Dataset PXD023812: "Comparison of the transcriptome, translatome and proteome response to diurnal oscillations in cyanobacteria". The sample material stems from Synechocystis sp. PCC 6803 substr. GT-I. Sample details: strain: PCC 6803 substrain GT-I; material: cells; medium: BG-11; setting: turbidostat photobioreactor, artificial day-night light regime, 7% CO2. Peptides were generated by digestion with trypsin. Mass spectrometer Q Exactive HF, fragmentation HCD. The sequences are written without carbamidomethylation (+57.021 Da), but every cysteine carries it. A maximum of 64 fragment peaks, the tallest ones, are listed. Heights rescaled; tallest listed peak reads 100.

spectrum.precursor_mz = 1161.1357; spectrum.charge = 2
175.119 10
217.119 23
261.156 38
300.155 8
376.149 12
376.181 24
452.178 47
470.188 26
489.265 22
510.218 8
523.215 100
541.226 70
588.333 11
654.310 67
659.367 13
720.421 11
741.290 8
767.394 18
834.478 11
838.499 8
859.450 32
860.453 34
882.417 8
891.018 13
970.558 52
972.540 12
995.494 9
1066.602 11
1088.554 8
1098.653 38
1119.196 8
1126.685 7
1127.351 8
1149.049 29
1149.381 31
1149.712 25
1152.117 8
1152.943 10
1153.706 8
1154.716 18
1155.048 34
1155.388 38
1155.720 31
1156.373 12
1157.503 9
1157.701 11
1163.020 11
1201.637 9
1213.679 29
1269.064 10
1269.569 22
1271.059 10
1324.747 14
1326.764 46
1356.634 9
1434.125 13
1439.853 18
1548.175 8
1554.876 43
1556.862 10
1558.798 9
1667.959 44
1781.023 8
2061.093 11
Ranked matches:
1) [Gln->pyro-Glu]-QAEGTAIIDILDKPTLAVLDGGK | secure, 99%
Modifications: cyclisation to pyroglutamate on the N-terminus | Chemical formula: C103H173N25O35 | Precursor mass error: +1.8 ppm | Cleavages seen: 14 of 22 | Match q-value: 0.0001 | From protein: UvrABC system protein A (uvrA, P73412) | Location: 230-252 | Taxon: Synechocystis sp.
Assigned peaks: y3 261.156, y4 376.181, b5-H2O 452.178, b5 470.188, y5 489.265, b6-H2O 523.215, b6 541.226, y6 588.333, b7 654.310, y7 659.367, y14 2+ 720.421, b8 767.394, y16 2+ 834.478, b9 882.417, y17 2+ 891.018, y10 970.558, b10 995.494, y11 1098.653, p-H2O 2+ 1152.117, y12 1213.679, y13 1326.764, y14 1439.853, y15 1554.876, y16 1667.959, y17 1781.023, b20 2061.093